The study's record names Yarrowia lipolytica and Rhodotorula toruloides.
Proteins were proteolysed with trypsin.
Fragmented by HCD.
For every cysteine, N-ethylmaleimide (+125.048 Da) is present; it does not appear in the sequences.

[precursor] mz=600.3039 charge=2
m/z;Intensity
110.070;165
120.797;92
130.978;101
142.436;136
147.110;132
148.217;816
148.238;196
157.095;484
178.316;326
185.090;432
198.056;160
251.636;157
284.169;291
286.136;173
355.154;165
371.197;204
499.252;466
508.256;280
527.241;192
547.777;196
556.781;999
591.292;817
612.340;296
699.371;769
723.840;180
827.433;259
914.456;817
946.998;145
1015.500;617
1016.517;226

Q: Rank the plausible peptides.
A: SPTSQSLQSHK, probability 0.99

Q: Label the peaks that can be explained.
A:
* 147.11 = y1 +K
* 284.17 = y2 +H
* 371.20 = y3 +S
* 612.34 = y5 +LQ
* 699.37 = y6 +S
* 827.43 = y7 +Q
* 914.46 = y8 +S
* 1015.50 = y9 +T
* 508.26 = y9^2
* 556.78 = y10^2 +P
* 185.09 = b2 +SP
* 286.14 = b3 +T
* 527.24 = b10^2
* 499.25 = y9-18^2
* 547.78 = y10-18^2
* 355.15 = b4-18
* 157.10 = a2
* 591.29 = precursor-18^2
* 110.07 = H immonium

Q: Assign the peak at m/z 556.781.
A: The m/z 556.781 peak is y10^2, meaning the last 10 residues (PTSQSLQSHK), charge 2+.

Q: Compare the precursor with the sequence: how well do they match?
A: Using the theoretical m/z of 600.3044, one obtains an error of -0.8 ppm.